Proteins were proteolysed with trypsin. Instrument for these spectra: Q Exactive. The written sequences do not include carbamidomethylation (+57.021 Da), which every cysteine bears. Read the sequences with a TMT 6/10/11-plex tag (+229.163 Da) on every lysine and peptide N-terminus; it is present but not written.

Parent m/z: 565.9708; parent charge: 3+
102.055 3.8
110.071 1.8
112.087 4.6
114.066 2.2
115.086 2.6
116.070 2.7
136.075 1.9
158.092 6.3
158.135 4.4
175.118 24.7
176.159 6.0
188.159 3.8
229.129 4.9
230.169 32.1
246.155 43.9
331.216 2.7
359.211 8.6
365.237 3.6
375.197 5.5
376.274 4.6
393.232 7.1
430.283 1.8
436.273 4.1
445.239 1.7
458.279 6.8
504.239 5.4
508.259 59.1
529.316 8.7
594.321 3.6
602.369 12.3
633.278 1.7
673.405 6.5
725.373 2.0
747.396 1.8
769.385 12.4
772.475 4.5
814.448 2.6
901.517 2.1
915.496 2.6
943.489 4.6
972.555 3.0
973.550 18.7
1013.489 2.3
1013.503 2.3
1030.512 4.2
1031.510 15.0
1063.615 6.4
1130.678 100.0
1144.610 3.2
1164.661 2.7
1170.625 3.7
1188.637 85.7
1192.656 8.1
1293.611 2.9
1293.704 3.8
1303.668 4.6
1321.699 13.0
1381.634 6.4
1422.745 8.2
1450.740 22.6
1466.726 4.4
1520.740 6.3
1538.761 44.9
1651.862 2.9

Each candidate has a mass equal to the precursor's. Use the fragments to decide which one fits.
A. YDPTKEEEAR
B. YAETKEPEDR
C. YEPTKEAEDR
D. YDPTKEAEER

A, YDPTKEEEAR. Compare the matched b and y ions: 13 for A, 3 for B, 3 for C and 9 for D.

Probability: 0.99
Fragment matches:
immonium E	102.055
immonium R-NH3	112.087
immonium Y	136.075
y1-NH3	158.092
y1	175.118
y2-NH3	229.129
cleaved tag	230.169
y2	246.155
a1	365.237
y3	375.197
b1	393.232
y4	504.239
b2	508.259
y5	633.278
int. PTKEE	814.448
int. PTKEEE	943.489
b5	1063.615
a6	1164.661
y8-H2O	1170.625
y8	1188.637
b6	1192.656
a7	1293.704
y9	1303.668
b7	1321.699
a8	1422.745
b8	1450.740